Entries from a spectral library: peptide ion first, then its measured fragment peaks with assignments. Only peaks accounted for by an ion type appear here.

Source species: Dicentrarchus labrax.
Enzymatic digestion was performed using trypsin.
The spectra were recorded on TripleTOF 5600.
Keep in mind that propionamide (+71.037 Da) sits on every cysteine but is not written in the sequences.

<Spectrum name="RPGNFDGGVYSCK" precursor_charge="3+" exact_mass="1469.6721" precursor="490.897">
<mz_array>120.082 129.102 214.121 254.162 321.160 408.191 425.224 442.215 450.725 553.247 571.256 687.324 744.345 773.376 783.367 784.363 801.365 872.435 882.423 899.409 900.427</mz_array>
<intensity_array>7.7 7.7 7.8 7.7 34.8 34.8 31.5 11.6 19.4 15.5 17.1 34.8 15.4 7.7 31.2 46.6 100.0 17.4 19.4 7.7 54.3</intensity_array>
<ann>"Imm-F" "y1-H2O+" "int. GGV" "b2+" "y2+" "y3+" "b4+" "b9-NH3++" "b9++" "y4-H2O+" "y4+" "b6+" "b7+" "a8+" "b8-H2O+" "y7+" "b8+" "a9+" "b9-H2O+" "y8+" "b9+"</ann>
</Spectrum>
P(correct): 99%

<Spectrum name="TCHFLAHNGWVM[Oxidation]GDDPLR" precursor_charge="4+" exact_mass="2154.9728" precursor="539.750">
<mz_array>110.072 173.053 175.118 248.104 276.106 288.206 367.246 368.225 385.255 413.155 500.279 560.224 672.330 673.324 755.369 819.372 881.402 1238.540 1337.612 1484.648</mz_array>
<intensity_array>5.6 2.8 5.6 4.7 6.5 12.1 4.7 4.7 100.0 5.9 27.4 5.7 71.1 13.1 3.8 17.4 2.8 27.6 38.8 10.4</intensity_array>
<ann>"Imm-H" "int. GD" "y1+" "a2+" "b2+" "y2+" "y3-H2O+" "y3-NH3+" "y3+" "b3+" "y4+" "b4+" "y6+" "b5+" "y7-CH4SO+" "y7+" "b7+" "b10+" "b11+" "b12+"</ann>
</Spectrum>
P(correct): 99%

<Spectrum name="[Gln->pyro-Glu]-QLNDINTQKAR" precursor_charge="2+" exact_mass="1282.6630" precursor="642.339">
<mz_array>158.090 175.117 197.130 207.109 230.079 246.158 339.171 374.250 415.754 454.198 502.312 539.284 567.280 603.361 633.340 633.822 699.381 700.369 717.397 782.362 830.474 893.401 928.475 945.515 1021.509 1092.511 1109.557</mz_array>
<intensity_array>3.0 9.0 4.5 3.0 9.0 16.5 30.2 19.5 18.0 72.8 19.5 10.5 16.5 38.9 7.5 7.5 4.5 21.0 100.0 4.5 27.0 4.5 7.1 10.5 3.0 3.0 7.5</intensity_array>
<ann>"y1-NH3+" "y1+" "a2+" "b2-H2O+" "int. ND" "y2+" "b3+" "y3+" "y7++" "b4+" "y4+" "a5+" "b5+" "y5+" "parent-H2O++" "parent-NH3++" "y6-H2O+" "y6-NH3+" "y6+" "b7+" "y7+" "b8-NH3+" "y8-NH3+" "y8+" "b9-NH3+" "b10-NH3+" "b10+"</ann>
</Spectrum>
P(correct): 99%

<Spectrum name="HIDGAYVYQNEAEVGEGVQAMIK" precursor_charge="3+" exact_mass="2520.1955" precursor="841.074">
<mz_array>136.075 147.114 201.084 223.155 244.092 260.197 292.129 391.240 462.278 466.234 494.232 590.335 657.289 681.317 689.395 737.324 745.819 746.421 756.360 795.355 875.451 919.424 932.483 1031.546 1047.499 1160.593 1231.624 1272.581 1290.573 1343.566 1360.662 1474.692 1490.638</mz_array>
<intensity_array>4.7 2.8 3.8 6.6 12.3 8.5 10.9 6.7 17.1 4.7 9.4 19.0 23.7 5.7 17.1 8.0 5.7 34.6 78.2 5.7 18.9 38.0 100.0 27.3 30.4 26.6 21.1 5.1 17.1 2.0 3.8 3.9 18.0</intensity_array>
<ann>"Imm-Y" "y1+" "int. EA" "a2+" "int. NE" "y2+" "int. YQ" "y3+" "y4+" "a5+" "b5+" "y5+" "b6+" "b12++" "y6+" "b13-NH3++" "b13++" "y7+" "b7+" "b14++" "y8+" "b8+" "y9+" "y10+" "b9+" "y11+" "y12+" "b11-H2O+" "b11+" "b12-H2O+" "y13+" "y14+" "b13+"</ann>
</Spectrum>
P(correct): 99%